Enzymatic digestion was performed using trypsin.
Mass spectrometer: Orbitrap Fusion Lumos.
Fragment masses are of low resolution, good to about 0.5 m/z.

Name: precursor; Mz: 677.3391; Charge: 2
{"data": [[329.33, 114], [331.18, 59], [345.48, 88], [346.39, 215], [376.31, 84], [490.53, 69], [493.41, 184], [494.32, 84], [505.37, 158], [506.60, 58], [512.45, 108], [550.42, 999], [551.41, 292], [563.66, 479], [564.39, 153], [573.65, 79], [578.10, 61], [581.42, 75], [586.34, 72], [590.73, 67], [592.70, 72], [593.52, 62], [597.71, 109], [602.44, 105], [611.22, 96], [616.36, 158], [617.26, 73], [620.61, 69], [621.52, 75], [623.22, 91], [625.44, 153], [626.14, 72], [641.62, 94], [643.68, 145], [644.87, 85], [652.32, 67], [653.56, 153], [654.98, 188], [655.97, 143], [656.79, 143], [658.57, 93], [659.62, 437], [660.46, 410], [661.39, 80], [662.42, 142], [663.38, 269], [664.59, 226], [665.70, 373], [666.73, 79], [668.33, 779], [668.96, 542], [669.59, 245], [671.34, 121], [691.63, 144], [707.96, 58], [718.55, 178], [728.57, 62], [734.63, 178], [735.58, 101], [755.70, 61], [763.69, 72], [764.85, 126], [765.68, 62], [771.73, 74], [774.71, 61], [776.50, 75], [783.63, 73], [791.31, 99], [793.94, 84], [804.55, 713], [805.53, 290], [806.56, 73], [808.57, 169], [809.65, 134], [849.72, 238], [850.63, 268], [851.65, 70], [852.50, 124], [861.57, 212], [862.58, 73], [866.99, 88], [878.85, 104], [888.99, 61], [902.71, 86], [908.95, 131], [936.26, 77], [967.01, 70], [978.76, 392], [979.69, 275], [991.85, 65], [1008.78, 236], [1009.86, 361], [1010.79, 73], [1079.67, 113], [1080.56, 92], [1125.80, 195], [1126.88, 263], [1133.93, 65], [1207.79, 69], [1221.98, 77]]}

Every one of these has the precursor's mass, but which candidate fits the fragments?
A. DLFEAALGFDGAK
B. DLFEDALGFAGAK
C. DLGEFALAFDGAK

Candidate B, DLFEDALGFAGAK.

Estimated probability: 0.99
Peak identities: 346.39: y4, 493.41: y5 +F, 550.42: y6 +G, 734.63: y8 +AL, 849.72: y9 +D, 978.76: y10 +E, 1125.80: y11 +F, 563.66: y11++, 376.31: b3 +DLF, 505.37: b4 +E, 691.63: b6 +DA, 804.55: b7 +L, 861.57: b8 +G, 1008.78: b9 +F, 1079.67: b10 +A, 1207.79: b12 +GA, 329.33: y4-NH3, 602.44: b5-H2O, 776.50: a7, 663.38: y7 or a6, 668.33: prec-H2O++, 551.41: y6 iso1, 735.58: y8 iso1, 805.53: b7 iso1, 862.58: b8 iso1, 979.69: y10 iso1, 1080.56: b10 iso1